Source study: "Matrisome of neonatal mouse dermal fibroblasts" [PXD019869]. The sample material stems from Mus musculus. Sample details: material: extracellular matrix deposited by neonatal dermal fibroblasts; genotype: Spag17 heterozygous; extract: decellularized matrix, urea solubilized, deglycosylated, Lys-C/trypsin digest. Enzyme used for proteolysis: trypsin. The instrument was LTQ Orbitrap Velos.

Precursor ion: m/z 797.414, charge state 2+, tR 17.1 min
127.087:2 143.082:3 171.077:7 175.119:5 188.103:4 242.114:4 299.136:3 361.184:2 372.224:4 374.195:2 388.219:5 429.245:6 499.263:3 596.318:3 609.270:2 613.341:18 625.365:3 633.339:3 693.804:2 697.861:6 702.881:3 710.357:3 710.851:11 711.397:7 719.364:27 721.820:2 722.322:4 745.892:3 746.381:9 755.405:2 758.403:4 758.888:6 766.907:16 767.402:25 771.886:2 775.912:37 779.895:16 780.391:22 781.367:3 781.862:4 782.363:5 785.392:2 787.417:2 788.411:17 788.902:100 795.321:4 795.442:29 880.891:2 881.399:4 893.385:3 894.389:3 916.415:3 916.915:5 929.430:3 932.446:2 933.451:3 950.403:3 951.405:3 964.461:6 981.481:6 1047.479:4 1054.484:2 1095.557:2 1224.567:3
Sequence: (carb)-EGIRGPRGDQGPVGR (40%)
Neutral mass: 1592.813 Da
Peak identities: y1 175.119, b4 499.263, y6-NH3 596.318, y6 613.341, y14-NH3++ 702.881, b14++ 710.357, y14++ 711.397, y8 785.392, precursor-H2O++ 788.411, precursor-NH3++ 788.902, b9-NH3 964.461, b9 981.481, y11 1095.557